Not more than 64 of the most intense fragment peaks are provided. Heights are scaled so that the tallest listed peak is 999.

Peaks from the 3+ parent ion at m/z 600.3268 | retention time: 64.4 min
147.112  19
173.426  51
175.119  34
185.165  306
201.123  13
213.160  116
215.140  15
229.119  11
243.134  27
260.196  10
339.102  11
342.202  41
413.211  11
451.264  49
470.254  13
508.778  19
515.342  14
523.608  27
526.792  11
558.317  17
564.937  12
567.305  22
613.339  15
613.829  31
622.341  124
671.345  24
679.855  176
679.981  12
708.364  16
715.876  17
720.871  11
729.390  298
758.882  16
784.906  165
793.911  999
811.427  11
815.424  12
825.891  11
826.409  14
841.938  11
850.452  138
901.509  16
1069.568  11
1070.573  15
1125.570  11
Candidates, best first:
1. VIEVDQVDEKEALRR (0.99)
Mods: none
Precursor mass error: +0.1 ppm
Explained intensity: 89%
Bonds covered: 10 of 14
Observed mass: 1797.959 Da
Stretches of unproven order: E9-E11, A12-R14
Ions assigned:
175.12  y1
515.34  y4
451.26  y7++
508.78  y8++
558.32  y9++
622.34  y10++
679.86  y11++
729.39  y12++
793.91  y13++
850.45  y14++
567.31  y14+++
213.16  b2
342.20  b3
613.34  y10-H2O++
613.83  y10-NH3++
671.35  y11-NH3++
720.87  y12-NH3++
784.91  y13-H2O++
841.94  y14-NH3++
185.17  a2
201.12  internal EV-CO
215.14  internal IE-CO
229.12  internal EV
243.13  internal IE

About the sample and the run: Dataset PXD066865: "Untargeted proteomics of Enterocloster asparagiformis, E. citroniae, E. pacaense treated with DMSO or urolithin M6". Sample details: material: cell lysate; treatment: vehicle (DMSO); time: 4 h. Proteins were proteolysed with trypsin. The measurements were made on Orbitrap Fusion.